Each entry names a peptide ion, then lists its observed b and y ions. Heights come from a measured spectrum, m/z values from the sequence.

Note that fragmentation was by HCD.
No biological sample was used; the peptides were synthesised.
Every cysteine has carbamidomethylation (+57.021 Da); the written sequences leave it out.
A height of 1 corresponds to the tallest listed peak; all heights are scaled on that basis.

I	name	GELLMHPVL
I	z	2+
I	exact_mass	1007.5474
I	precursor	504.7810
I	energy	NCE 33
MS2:
132.102  0.18 = y(1)
187.071  1.00 = b(2)
231.170  0.06 = y(2)
300.155  0.43 = b(3)
328.223  0.86 = y(3)
355.207  0.01 = y(6)^2
413.239  0.03 = b(4)
465.282  0.28 = y(4)
596.323  0.39 = y(5)
681.339  0.05 = b(6)
709.407  0.48 = y(6)
778.392  0.04 = b(7)
822.491  0.37 = y(7)
877.460  0.04 = b(8)

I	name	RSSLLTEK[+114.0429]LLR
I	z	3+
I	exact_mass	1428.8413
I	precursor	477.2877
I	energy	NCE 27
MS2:
175.119  0.41 = y(1)
279.174  0.04 = b(5)^2
288.203  0.35 = y(2)
322.216  0.15 = y(4)^2
329.698  0.11 = b(6)^2
331.172  0.08 = b(3)
386.737  0.11 = y(5)^2
401.287  0.55 = y(3)
437.261  0.38 = y(6)^2
444.257  0.97 = b(4)
493.803  0.04 = y(7)^2
515.288  0.08 = b(8)^2
557.341  1.00 = b(5)
628.372  0.05 = b(10)^2
643.425  0.60 = y(4)
658.388  0.48 = b(6)
772.468  0.48 = y(5)
787.431  0.23 = b(7)
873.515  0.53 = y(6)
986.599  0.03 = y(7)

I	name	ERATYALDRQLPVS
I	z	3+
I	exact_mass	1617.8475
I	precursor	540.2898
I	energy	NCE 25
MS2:
106.050  0.12 = y(1)
302.171  0.11 = y(3)
602.807  0.25 = b(10)^2
659.349  1.00 = b(11)^2
692.336  0.02 = b(6)
757.410  0.45 = b(13)^2

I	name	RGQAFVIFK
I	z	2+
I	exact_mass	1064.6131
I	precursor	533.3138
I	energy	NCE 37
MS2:
147.113  0.56 = y(1)
207.116  0.02 = b(4)^2
280.651  0.09 = b(5)^2
294.181  0.59 = y(2)
330.185  0.03 = b(6)^2
342.188  0.03 = b(3)
407.265  0.06 = y(3)
413.226  0.25 = b(4)
506.334  0.01 = y(4)
560.294  0.59 = b(5)
659.362  1.00 = b(6)
772.446  0.47 = b(7)
919.515  0.08 = b(8)